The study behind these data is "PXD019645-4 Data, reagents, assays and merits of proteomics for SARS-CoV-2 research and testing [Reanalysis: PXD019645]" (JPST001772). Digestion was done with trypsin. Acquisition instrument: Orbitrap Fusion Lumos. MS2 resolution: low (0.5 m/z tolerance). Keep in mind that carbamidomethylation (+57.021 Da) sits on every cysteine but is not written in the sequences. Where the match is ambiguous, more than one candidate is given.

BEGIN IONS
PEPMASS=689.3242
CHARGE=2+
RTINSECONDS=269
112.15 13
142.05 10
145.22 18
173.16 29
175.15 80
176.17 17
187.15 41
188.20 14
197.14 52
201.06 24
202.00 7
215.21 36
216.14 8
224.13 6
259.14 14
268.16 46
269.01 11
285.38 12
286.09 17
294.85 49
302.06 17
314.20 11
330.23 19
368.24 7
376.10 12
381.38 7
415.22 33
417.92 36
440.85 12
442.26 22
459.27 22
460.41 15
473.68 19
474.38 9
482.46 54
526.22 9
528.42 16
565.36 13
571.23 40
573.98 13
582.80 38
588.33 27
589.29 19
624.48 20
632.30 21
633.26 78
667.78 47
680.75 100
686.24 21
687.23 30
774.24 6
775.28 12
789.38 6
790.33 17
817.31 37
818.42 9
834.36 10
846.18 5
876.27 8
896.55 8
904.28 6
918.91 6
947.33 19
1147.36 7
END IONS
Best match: LTAEEMDEQRR
Probability correct: 0.99
Other candidates: nothing close
Theoretical neutral mass: 1376.6354 Da | Precursor error: -1.1 ppm | Matched intensity: 48% | Bonds covered: 8 of 10 | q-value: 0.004
What each peak is:
175.15,y1
187.15,a2
197.14,b2-H2O
215.21,b2
268.16,b3-H2O
286.09,b3
314.20,y2-NH3
415.22,b4
417.92,y6(2+)
442.26,y3-NH3
459.27,y3
482.46,y7(2+)
526.22,b5-H2O
588.33,y4
633.26,y10(2+)
680.75,precursor-H2O(2+)
790.33,b7
834.36,y6